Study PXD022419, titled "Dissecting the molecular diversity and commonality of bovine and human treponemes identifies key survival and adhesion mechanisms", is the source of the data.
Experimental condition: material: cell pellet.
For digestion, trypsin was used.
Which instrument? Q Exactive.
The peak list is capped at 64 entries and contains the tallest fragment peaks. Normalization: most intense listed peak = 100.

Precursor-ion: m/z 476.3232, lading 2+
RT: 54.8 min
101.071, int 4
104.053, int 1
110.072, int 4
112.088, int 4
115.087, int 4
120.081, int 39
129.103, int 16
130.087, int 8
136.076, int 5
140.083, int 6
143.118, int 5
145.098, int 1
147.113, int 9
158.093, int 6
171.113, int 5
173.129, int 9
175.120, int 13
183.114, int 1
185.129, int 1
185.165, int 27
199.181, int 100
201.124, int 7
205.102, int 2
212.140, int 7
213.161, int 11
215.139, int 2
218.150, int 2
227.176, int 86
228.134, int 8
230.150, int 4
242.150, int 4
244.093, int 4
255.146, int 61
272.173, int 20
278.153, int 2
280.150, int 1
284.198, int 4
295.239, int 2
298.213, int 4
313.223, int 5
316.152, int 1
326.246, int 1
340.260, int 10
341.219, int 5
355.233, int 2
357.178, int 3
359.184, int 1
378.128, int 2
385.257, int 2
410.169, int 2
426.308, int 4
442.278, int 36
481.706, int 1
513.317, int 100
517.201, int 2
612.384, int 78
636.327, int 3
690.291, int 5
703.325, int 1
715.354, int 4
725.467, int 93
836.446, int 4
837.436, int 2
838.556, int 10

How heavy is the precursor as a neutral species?
First m/z − 1.00728, then × 2: 950.632 Da.

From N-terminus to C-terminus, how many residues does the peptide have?
A total of 9 residues.

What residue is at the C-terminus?
Arginine [R].

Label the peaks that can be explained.
175.12 [y1 +R] | 272.17 [y2 +P] | 385.26 [y3 +I] | 442.28 [y4 +G] | 513.32 [y5 +A] | 612.38 [y6 +V] | 725.47 [y7 +L] | 838.56 [y8 +L] | 227.18 [b2 +LL] | 340.26 [b3 +L] | 158.09 [y1-NH3] | 255.15 [y2-NH3] | 199.18 [a2] | 143.12 [int. VA-CO] | 171.11 [int. VA] | 185.17 [int. LV-CO] | 213.16 [int. LV] | 228.13 [int. VAG] | 242.15 [int. AGI] | 284.20 [int. LVA] | 326.25 [int. LLV] | 341.22 [int. LVAG] | 112.09 [immonium R-NH3]

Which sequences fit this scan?
LLLVAGIPR [confident, 99%]

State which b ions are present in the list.
b2 and b3.

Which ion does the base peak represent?
m/z 513.317 is due to y5, that is, the last 5 residues (AGIPR), charge 1+.

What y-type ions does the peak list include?
y1, y2, y3, y4, y5, y6, y7 and y8.

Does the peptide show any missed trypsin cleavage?
Count: 0.